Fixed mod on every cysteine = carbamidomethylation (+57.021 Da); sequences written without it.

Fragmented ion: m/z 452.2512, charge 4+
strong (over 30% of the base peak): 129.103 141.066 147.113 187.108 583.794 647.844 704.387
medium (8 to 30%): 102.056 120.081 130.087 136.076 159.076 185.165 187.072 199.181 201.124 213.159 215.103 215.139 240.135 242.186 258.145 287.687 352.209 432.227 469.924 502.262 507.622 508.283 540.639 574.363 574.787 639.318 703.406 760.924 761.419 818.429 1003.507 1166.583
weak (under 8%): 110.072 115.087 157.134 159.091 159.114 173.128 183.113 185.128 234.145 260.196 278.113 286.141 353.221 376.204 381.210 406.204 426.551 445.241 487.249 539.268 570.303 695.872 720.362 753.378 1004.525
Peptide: ADVILKYNADEARSLK
Probability correct: 99%
Bond coverage: 13 of 15 | Order not shown by the fragments: A1-D2, A12-R13
What each peak is: 147.11 -> y1 | 260.20 -> y2 | 574.36 -> y5 | 287.69 -> y5²⁺ | 703.41 -> y6 | 352.21 -> y6²⁺ | 818.43 -> y7 | 445.24 -> y8²⁺ | 1003.51 -> y9 | 502.26 -> y9²⁺ | 1166.58 -> y10 | 583.79 -> y10²⁺ | 647.84 -> y11²⁺ | 432.23 -> y11³⁺ | 704.39 -> y12²⁺ | 469.92 -> y12³⁺ | 760.92 -> y13²⁺ | 507.62 -> y13³⁺ | 540.64 -> y14³⁺ | 187.07 -> b2 | 286.14 -> b3 | 487.25 -> b13³⁺ | 129.10 -> y1-H2O | 130.09 -> y1-NH3 | 242.19 -> y2-H2O | 574.79 -> y10-H2O²⁺ | 639.32 -> y11-NH3²⁺ | 695.87 -> y12-NH3²⁺ | 381.21 -> b4-H2O | 159.08 -> a2 | 258.15 -> a3 | 173.13 -> SL-CO internal | 183.11 -> SL-H2O internal | 185.17 -> VI-CO internal | 187.11 -> DV-CO internal | 201.12 -> SL internal | 213.16 -> VI internal | 215.10 -> DV internal | 278.11 -> YN internal | 102.06 -> Imm-E | 136.08 -> Imm-Y | 761.42 -> y13²⁺+i

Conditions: The sample originates from Homo sapiens. Sample details: material: colorectal tissue, microdissected cells (FFPE); clinical group: cancer. The protease used was trypsin. Method used for fragmentation: HCD.